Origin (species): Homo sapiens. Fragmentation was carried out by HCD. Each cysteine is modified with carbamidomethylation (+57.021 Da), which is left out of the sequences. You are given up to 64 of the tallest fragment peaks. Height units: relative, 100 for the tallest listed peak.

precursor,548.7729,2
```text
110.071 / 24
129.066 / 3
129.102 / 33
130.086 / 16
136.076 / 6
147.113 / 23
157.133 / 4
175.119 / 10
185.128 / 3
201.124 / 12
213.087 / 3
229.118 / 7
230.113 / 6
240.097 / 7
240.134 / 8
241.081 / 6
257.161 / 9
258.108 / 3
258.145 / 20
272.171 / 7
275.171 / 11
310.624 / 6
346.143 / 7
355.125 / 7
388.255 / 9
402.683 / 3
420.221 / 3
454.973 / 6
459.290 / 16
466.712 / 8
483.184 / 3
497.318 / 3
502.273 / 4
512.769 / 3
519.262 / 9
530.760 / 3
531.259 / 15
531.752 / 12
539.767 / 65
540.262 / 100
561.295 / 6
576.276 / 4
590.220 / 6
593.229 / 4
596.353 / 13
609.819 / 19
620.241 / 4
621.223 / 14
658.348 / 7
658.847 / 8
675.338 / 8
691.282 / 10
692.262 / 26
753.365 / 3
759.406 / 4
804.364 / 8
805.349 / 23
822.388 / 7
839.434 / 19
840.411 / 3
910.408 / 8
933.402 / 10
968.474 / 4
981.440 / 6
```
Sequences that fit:
  QENEHALQK [high, 99%]
PTMs: none; Formula: C45H73N15O17; Mass error: +0.3 ppm; Share of listed intensity explained: 72%; Bond coverage: 7 of 8
Interpreted peaks: 110.071 imm H; 129.102 y1-H2O; 130.086 y1-NH3; 147.113 y1; 157.133 internal AL-CO; 185.128 internal AL; 230.113 a2; 240.097 b2-H2O; 241.081 b2-NH3; 257.161 y2-H2O; 258.108 b2; 258.145 y2-NH3; 275.171 y2; 310.624 b5-H2O^2; 346.143 b6-H2O^2; 355.125 b3-NH3; 388.255 y3; 402.683 b7-H2O^2; 420.221 y7^2; 459.290 y4; 466.712 b8-H2O^2; 483.184 b4-H2O; 539.767 precursor-H2O^2; 540.262 precursor-NH3^2; 596.353 y5; 620.241 b5-H2O; 621.223 b5-NH3; 691.282 b6-H2O; 692.262 b6-NH3; 804.364 b7-H2O; 805.349 b7-NH3; 839.434 y7; 933.402 b8-NH3; 968.474 y8